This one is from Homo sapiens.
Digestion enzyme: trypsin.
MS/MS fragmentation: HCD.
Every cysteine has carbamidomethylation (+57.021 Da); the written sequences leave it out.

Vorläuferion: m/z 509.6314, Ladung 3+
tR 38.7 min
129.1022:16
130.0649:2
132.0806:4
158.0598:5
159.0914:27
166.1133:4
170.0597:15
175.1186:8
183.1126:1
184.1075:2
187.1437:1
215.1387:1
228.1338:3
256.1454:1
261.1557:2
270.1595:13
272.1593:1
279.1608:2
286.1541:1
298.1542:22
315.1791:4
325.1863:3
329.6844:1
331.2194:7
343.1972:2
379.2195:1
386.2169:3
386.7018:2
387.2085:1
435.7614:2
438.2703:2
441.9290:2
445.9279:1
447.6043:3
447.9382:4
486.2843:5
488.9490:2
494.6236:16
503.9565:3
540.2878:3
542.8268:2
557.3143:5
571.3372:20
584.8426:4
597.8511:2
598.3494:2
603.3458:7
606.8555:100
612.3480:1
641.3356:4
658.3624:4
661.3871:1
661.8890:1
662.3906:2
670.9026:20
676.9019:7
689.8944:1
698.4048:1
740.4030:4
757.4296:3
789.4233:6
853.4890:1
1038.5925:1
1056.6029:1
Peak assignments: 159.0914 = Imm-W, 166.1133 = y2(2+), 175.1186 = y1, 187.1437 = LT-CO internal, 215.1387 = LT internal, 272.1593 = GLT internal, 279.1608 = y4(2+), 298.1542 = b2-NH3, 315.1791 = b2, 329.6844 = y5(2+), 331.2194 = y2, 343.1972 = AGLT internal, 379.2195 = y6(2+), 386.2169 = b3, 435.7614 = y7(2+), 447.6043 = y12(3+), 447.9382 = y12(3+) M+1, 486.2843 = y8(2+), 503.9565 = parent-NH3(3+), 540.2878 = y4-NH3, 542.8268 = y9(2+), 557.3143 = y4, 571.3372 = y10(2+), 597.8511 = y11-H2O(2+), 598.3494 = y11-H2O(2+) M+1, 606.8555 = y11(2+), 641.3356 = y5-NH3, 658.3624 = y5, 662.3906 = y12-NH3(2+), 670.9026 = y12(2+), 740.4030 = y6-NH3, 757.4296 = y6, 853.4890 = y7-NH3
Candidate peptides:
* WKAGLTIVTPERR, probability 0.99
Elemental formula: C69H115N21O18; Calculated mass: 1525.8729 Da; Mass error: -0.3 ppm; Bond coverage: 11 of 12; Source protein: Arf-GAP with dual PH domain-containing protein 2 (ADAP2, Q9NPF8); Position in protein: 326-338; Organism: Homo sapiens; Precursor neutral mass: 1525.872 Da; Residues whose order the peaks leave open: P10-E11